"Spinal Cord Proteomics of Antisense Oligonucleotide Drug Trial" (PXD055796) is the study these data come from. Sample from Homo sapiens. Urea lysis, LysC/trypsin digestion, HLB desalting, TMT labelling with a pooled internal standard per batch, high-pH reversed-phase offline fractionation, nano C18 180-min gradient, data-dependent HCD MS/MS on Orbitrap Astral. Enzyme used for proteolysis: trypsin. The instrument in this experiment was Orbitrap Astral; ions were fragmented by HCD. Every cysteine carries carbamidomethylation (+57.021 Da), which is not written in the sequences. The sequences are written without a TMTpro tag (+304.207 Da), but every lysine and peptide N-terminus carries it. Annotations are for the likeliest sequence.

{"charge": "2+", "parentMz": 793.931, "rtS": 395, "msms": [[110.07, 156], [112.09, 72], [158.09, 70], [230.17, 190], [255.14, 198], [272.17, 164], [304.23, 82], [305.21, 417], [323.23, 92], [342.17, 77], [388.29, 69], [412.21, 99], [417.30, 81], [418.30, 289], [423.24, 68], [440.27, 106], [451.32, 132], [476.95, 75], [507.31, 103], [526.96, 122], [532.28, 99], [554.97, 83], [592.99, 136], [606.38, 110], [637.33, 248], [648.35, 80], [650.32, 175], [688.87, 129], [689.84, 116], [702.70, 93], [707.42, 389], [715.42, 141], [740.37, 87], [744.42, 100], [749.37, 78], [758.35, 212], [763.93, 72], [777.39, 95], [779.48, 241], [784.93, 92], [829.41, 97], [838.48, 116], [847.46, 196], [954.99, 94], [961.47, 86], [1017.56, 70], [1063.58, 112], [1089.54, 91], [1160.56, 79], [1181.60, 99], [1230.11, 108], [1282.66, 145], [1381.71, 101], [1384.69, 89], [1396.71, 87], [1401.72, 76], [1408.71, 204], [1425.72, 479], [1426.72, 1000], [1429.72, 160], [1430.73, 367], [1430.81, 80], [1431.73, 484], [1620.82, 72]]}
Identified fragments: R-NH3 immonium = 112.09; y1-NH3 = 158.09; y2-NH3 = 255.14; y2 = 272.17; cleaved tag = 305.21; y3-NH3 = 342.17; b2 = 507.31; b3 = 606.38; y6 = 650.32; b4 = 707.42; p-H2O²⁺ = 784.93; b8-H2O = 1063.58; y11 = 1181.60
Assignment: TTVTMVGSFSPR [almost certain]
Modifications: only the fixed ones | Calculated monoisotopic mass: 1585.8459 Da | Matched intensity: 21% | Bond coverage: 6 of 11 | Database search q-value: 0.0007 | Source protein: Plexin-C1 (PLXNC1, O60486) | Protein's organism: Homo sapiens | Precursor neutral mass: 1585.847 Da